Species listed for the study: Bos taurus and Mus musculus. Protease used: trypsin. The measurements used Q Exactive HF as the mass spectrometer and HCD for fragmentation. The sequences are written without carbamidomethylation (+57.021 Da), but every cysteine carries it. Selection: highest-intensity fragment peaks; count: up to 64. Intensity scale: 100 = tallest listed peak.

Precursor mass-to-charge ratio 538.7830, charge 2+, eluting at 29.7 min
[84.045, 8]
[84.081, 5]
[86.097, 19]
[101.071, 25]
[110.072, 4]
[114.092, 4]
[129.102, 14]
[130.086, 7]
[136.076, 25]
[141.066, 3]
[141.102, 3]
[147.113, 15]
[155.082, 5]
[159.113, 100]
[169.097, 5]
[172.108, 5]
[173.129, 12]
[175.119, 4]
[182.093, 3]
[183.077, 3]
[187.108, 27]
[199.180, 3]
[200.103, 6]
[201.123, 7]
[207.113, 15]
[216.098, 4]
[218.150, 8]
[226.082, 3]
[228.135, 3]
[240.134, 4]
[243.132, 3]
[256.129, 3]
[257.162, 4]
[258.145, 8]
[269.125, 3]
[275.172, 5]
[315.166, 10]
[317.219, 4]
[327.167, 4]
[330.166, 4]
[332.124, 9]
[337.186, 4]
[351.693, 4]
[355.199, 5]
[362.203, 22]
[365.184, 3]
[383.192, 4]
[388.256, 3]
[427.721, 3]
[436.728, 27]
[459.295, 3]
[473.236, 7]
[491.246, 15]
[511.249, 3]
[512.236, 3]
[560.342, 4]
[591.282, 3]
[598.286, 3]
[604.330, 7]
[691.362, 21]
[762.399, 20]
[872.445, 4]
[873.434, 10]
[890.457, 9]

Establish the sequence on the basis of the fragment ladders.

A neutral mass of 1075.551 Da follows from the precursor at m/z 538.7830 with charge 2+.

y ions in order from the C-terminus, measured from water plus a proton (19.018):
y1 147.113: +128.095 = K
y2 275.172: +128.059 = Q
y3 362.203: +87.031 = S
y4 491.246: +129.043 = E
y5 604.330: +113.084 = L/I
y6 691.362: +87.032 = S
y7 762.399: +71.037 = A
y8 890.457: +128.058 = Q
Subtract the last y ion from the whole peptide (MH+): 186.10 = a gap consistent with S + V

Starting from a proton (1.007), the b series reads from the N-terminus:
b2 187.108: +186.101 = a gap consistent with S + V
b3 315.166: +128.058 = Q
b5 473.236: +158.070 = a gap consistent with A + S, or G + T

Result: [186.101 Da]QASLESQK, incomplete where a mass is shown. Read L as L or I.

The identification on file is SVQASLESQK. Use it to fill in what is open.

The gap of 186.101 is SV, calculated 186.100.
Calculated mass 1075.551 Da; observed 1075.551 Da.

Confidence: confident
Assigned peaks: 159.113 a(2), 436.728 y(8)-18^2, 187.108 b(2), 101.071 Imm-Q, 362.203 y(3), 691.362 y(6), 762.399 y(7), 86.097 Imm-L/I, 491.246 y(4), 147.113 y(1), 129.102 y(1)-18, 173.129 SL-28 internal, 873.434 y(8)-17, 315.166 b(3), 890.457 y(8), 84.045 Imm-E-18, 258.145 y(2)-17, 604.330 y(5), 201.123 SL internal, 473.236 b(5), 130.086 y(1)-17, 200.103 QA internal, 84.081 Imm-K-17, 172.108 QA-28 internal, 275.172 y(2), 169.097 b(2)-18, 216.098 SQ internal, 330.166 SLE internal, 872.445 y(8)-18, 257.162 y(2)-18, 243.132 LE internal, 228.135 VQ internal